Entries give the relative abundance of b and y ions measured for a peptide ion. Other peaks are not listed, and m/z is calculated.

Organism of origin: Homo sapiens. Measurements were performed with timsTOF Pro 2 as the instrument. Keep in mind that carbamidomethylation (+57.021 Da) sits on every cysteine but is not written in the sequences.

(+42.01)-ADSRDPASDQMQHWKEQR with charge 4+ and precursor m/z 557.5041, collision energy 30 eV
560.315=374 "y_4",
571.780=777 "y_8(2+)",
587.242=648 "b_5",
684.295=765 "b_6",
693.323=859 "y_10(2+)",
736.839=999 "y_11(2+)",
746.394=777 "y_5",
755.332=461 "b_7",
842.364=952 "b_8",
1011.512=485 "y_7"

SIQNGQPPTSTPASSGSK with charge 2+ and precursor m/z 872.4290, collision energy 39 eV
443.225=992 "b_4",
500.246=173 "b_5",
628.305=700 "b_6",
633.320=603 "y_7",
725.358=569 "b_7",
923.458=257 "b_9",
1116.553=999 "y_12",
1208.591=603 "b_12",
1301.633=687 "y_14"

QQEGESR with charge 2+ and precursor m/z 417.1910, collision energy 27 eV
257.124=620 "b_2",
262.151=981 "y_2",
391.194=370 "y_3",
448.215=999 "y_4",
577.258=593 "y_5",
705.316=531 "y_6"

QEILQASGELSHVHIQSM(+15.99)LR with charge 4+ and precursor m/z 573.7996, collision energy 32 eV
258.108=999 "b_2",
371.193=221 "b_3",
484.277=360 "b_4",
500.274=350 "y_8(2+)",
612.319=434 "y_10(2+)",
612.335=347 "b_5",
650.329=234 "y_5",
668.861=342 "y_11(2+)",
733.383=260 "y_12(2+)",
761.893=334 "y_13(2+)",
763.413=237 "y_6",
770.404=347 "b_7",
805.409=394 "y_14(2+)",
840.928=350 "y_15(2+)",
900.472=202 "y_7",
999.540=289 "y_8"